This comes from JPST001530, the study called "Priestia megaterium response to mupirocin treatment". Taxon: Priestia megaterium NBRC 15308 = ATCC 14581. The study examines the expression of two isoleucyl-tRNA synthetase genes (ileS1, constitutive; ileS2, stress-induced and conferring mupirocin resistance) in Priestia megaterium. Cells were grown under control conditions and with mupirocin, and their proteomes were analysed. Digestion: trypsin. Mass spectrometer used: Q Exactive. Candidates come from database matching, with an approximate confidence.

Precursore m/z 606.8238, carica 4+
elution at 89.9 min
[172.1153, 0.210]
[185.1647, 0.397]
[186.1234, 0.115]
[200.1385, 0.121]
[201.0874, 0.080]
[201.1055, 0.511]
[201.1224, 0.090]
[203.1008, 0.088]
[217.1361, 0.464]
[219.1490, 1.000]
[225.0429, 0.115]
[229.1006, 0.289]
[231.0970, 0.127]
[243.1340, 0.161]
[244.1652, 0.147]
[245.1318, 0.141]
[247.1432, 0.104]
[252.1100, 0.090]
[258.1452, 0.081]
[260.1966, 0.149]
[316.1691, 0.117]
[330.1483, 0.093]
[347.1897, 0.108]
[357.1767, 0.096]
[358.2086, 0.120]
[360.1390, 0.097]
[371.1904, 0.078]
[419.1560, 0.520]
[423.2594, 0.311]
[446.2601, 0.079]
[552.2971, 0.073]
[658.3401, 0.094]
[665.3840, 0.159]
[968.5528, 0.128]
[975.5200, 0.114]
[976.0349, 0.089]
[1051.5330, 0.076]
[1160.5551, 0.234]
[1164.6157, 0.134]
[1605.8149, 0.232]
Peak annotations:
219.1490 → a2
247.1432 → b2
260.1966 → y2
330.1483 → internal-PMT
360.1390 → internal-TEE
371.1904 → internal-LEQ
423.2594 → y3
552.2971 → y4
665.3840 → y5
975.5200 → y16++
1051.5330 → y8
1164.6157 → y9
Proposed peptide: VFPMTEEGKLKLEQELEYLK - good
PTMs: none | Calculated mass: 2423.2658 Da | Mass error: +0.1 ppm | Share of listed intensity explained: 32% | Bond coverage: 8 of 19 | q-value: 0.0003 | Neutral mass: 2423.266 Da